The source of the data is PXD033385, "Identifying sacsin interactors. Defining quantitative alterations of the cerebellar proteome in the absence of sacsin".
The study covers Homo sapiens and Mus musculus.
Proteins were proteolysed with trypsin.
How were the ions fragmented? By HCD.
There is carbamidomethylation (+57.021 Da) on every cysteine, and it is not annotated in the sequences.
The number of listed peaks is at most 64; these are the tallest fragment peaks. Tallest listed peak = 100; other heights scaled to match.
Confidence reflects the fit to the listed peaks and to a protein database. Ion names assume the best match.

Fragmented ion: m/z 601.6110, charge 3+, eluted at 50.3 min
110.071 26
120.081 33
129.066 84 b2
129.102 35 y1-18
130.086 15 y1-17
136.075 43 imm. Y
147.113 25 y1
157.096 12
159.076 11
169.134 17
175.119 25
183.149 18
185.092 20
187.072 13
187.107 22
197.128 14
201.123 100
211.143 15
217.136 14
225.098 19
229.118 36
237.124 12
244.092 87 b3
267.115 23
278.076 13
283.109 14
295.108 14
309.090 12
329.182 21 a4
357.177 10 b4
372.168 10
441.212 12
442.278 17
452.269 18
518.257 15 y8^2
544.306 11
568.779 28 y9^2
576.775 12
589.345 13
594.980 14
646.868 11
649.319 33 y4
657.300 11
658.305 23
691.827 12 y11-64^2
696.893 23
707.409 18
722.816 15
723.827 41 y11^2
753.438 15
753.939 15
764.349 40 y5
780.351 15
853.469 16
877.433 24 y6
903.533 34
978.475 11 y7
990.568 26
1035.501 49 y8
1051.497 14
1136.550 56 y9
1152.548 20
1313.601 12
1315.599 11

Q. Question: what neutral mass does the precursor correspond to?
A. From (m/z − 1.00728) × 3 we get 1801.811 Da.

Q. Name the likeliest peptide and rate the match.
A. GADIM[Oxidation]YTGTLDCWRK (prob. 0.99)